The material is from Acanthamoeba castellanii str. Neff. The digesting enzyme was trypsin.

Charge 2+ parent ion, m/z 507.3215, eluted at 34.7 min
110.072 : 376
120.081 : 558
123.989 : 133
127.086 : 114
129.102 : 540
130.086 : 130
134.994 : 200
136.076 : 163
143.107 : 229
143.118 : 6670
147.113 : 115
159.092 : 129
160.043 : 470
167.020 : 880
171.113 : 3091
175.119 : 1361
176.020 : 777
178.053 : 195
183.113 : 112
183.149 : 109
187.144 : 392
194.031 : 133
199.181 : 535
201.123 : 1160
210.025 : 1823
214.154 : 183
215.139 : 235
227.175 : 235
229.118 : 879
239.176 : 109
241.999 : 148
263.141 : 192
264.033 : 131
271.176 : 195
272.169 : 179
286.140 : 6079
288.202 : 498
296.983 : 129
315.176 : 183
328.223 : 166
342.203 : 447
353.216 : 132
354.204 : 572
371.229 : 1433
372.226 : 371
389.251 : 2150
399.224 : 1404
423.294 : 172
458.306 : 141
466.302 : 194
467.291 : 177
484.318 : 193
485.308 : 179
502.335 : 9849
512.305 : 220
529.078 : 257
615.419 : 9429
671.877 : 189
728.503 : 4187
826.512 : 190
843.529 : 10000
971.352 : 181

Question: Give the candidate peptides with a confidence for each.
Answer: GLDLIITLR (very high)

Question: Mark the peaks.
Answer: 175.119 is y1, 288.202 is y2, 389.251 is y3, 502.335 is y4, 615.419 is y5, 728.503 is y6, 843.529 is y7, 171.113 is b2, 286.140 is b3, 399.224 is b4, 512.305 is b5, 271.176 is y2-NH3, 372.226 is y3-NH3, 485.308 is y4-NH3, 143.118 is a2, 371.229 is a4, 187.144 is internal-IT-CO, 199.181 is internal-LI-CO, 201.123 is internal-LD-CO, 215.139 is internal-IT, 227.175 is internal-LI, 229.118 is internal-LD, 328.223 is internal-IIT, 342.203 is internal-LDL